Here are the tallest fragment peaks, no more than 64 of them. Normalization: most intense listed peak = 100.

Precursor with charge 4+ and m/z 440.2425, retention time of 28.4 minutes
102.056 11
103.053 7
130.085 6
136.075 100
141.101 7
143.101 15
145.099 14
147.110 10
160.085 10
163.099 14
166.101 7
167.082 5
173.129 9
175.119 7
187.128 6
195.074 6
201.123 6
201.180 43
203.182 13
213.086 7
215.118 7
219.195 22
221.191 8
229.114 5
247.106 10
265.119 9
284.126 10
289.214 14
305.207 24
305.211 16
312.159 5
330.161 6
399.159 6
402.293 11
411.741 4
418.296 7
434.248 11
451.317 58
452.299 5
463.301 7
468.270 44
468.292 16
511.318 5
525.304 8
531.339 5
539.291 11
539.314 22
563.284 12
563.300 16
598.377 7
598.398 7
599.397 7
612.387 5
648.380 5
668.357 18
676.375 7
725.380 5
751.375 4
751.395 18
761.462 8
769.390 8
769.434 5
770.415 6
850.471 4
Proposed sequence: [+304.2054]-YAETVEYFK[+304.2054]
Match confidence: very strong
Other candidates: -
Mods: an iTRAQ 8-plex tag on the N-terminus and an iTRAQ 8-plex tag on K9
Molecular formula: C69[13C]14H124N16[15N]2O23
Error: -5.0 ppm
Explained intensity: 40%
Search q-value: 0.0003
Neutral mass: 1756.941 Da
Order not fixed by the main ion series: V5-E6
Interpreted peaks:
102.056 11 Imm-E
103.053 7 unknown
130.085 6 unknown
136.075 100 Imm-Y
141.101 7 unknown
143.101 15 unknown
145.099 14 unknown
147.110 10 unknown
160.085 10 unknown
163.099 14 unknown
166.101 7 unknown
167.082 5 unknown
173.129 9 unknown
175.119 7 unknown
187.128 6 unknown
195.074 6 unknown
201.123 6 unknown
201.180 43 unknown
203.182 13 unknown
213.086 7 unknown
215.118 7 unknown
219.195 22 unknown
221.191 8 unknown
229.114 5 unknown
247.106 10 unknown
265.119 9 unknown
284.126 10 unknown
289.214 14 unknown
305.207 24 unknown
305.211 16 cleaved tag
312.159 5 unknown
330.161 6 unknown
399.159 6 unknown
402.293 11 unknown
411.741 4 unknown
418.296 7 unknown
434.248 11 unknown
451.317 58 y1+
452.299 5 unknown
463.301 7 unknown
468.270 44 b1+
468.292 16 unknown
511.318 5 a2+
525.304 8 unknown
531.339 5 unknown
539.291 11 unknown
539.314 22 b2+
563.284 12 unknown
563.300 16 unknown
598.377 7 y2+
598.398 7 unknown
599.397 7 unknown
612.387 5 unknown
648.380 5 unknown
668.357 18 b3+
676.375 7 unknown
725.380 5 unknown
751.375 4 unknown
751.395 18 b4-H2O+
761.462 8 y3+
769.390 8 b4+
769.434 5 unknown
770.415 6 unknown
850.471 4 b5-H2O+

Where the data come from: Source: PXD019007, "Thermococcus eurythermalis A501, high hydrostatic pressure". The biological material was derived from Thermococcus eurythermalis. Cells lysed in urea/thiourea/CHAPS, reduced, alkylated, acetone precipitated, trypsin digested, 8-plex iTRAQ labelled, pooled, SCX fractionated into 20 fractions; nano-LC C18 35 min gradient, TripleTOF 5600 IDA. Digested with trypsin. Measured on TripleTOF 5600.